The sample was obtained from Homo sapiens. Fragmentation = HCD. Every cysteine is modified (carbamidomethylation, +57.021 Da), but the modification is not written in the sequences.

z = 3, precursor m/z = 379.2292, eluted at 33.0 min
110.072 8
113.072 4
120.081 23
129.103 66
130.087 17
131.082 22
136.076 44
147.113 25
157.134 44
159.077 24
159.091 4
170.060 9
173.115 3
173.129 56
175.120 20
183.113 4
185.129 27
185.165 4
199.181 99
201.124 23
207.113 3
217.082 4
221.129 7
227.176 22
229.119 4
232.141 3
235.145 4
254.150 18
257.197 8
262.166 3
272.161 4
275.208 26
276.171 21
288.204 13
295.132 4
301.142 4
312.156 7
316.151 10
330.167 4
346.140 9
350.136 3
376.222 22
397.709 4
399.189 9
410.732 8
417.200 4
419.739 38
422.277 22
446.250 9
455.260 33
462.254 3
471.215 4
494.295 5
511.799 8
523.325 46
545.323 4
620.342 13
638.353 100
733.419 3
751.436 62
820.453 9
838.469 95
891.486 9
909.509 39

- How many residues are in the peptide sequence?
  A total of 10 residues.

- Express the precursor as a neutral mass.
  1134.666 Da, i.e. (m/z − 1.00728) × 3.

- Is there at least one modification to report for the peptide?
  Modifications to report: none.

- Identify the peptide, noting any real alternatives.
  {"ILASLDTFKK": "confident, 99%"}

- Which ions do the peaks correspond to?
  120.081 → imm(F)
129.103 → y(1)-H2O
130.087 → y(1)-NH3
131.082 → internal AS-CO
147.113 → y(1)
157.134 → internal LA-CO
159.077 → internal AS
173.129 → internal SL-CO
183.113 → internal SL-H2O
185.129 → internal LA
199.181 → a(2)
201.124 → internal SL
217.082 → internal DT
227.176 → b(2)
229.119 → internal LD
254.150 → internal LAS-H2O
257.197 → y(2)-H2O
262.166 → y(4)++
272.161 → internal LAS
275.208 → y(2)
276.171 → internal FK
312.156 → internal LDT-H2O
316.151 → internal SLD
330.167 → internal LDT
376.222 → y(6)++
410.732 → y(7)-H2O++
417.200 → internal SLDT
419.739 → y(7)++
422.277 → y(3)
446.250 → y(8)-H2O++
455.260 → y(8)++
511.799 → y(9)++
523.325 → y(4)
620.342 → y(5)-H2O
638.353 → y(5)
733.419 → y(6)-H2O
751.436 → y(6)
820.453 → y(7)-H2O
838.469 → y(7)
909.509 → y(8)